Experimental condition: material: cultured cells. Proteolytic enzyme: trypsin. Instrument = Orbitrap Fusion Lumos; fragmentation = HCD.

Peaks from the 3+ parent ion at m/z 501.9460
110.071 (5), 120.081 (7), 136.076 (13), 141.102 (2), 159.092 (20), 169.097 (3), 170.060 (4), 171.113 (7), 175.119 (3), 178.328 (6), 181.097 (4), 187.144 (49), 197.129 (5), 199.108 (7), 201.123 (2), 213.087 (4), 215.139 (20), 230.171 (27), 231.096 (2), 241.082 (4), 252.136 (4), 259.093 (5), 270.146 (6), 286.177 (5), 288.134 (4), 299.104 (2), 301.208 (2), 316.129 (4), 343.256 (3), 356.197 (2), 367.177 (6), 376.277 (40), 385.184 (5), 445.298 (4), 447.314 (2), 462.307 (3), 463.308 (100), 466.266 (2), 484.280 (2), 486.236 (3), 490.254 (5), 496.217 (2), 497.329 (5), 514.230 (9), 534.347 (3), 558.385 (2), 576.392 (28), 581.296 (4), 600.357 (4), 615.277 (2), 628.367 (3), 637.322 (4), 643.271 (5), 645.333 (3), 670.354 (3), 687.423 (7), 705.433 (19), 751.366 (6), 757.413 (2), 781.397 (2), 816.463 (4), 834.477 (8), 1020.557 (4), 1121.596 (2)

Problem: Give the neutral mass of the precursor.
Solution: 1502.816 Da; that is (m/z − 1.00728) times 3.

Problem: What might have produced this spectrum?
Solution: TLAPTWEELSK[TMT6plex], 99%

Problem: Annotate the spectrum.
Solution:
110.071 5 ?
120.081 7 ?
136.076 13 ?
141.102 2 int(AP-CO)
159.092 20 immonium W
169.097 3 int(AP)
170.060 4 ?
171.113 7 int(PT-CO)
175.119 3 ?
178.328 6 ?
181.097 4 int(PT-H2O)
187.144 49 a2
197.129 5 b2-H2O
199.108 7 int(PT)
201.123 2 int(LS)
213.087 4 ?
215.139 20 b2
230.171 27 cleaved tag
231.096 2 int(EE-CO)
241.082 4 int(EE-H2O)
252.136 4 int(APT-H2O)
259.093 5 int(EE)
270.146 6 int(APT)
286.177 5 b3
288.134 4 int(TW)
299.104 2 ?
301.208 2 ?
316.129 4 int(WE)
343.256 3 ?
356.197 2 ?
367.177 6 int(PTW-H2O)
376.277 40 y1
385.184 5 int(PTW)
445.298 4 y2-H2O
447.314 2 ?
462.307 3 ?
463.308 100 y2
466.266 2 b5-H2O
484.280 2 b5
486.236 3 ?
490.254 5 ?
496.217 2 ?
497.329 5 ?
514.230 9 int(PTWE)
534.347 3 ?
558.385 2 y3-H2O
576.392 28 y3
581.296 4 ?
600.357 4 ?
615.277 2 ?
628.367 3 ?
637.322 4 ?
643.271 5 int(PTWEE)
645.333 3 ?
670.354 3 b6
687.423 7 y4-H2O
705.433 19 y4
751.366 6 ?
757.413 2 ?
781.397 2 ?
816.463 4 y5-H2O
834.477 8 y5
1020.557 4 y6
1121.596 2 y7

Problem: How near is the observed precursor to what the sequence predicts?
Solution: Calculated m/z 501.9467 implies an error of -1.4 ppm.

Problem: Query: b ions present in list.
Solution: b2, b3, b5 and b6.

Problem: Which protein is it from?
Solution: Thioredoxin domain-containing protein 5 (TXNDC5, Q8NBS9), residues 355 to 365.

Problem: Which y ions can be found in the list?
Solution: y1, y2, y3, y4, y5, y6 and y7.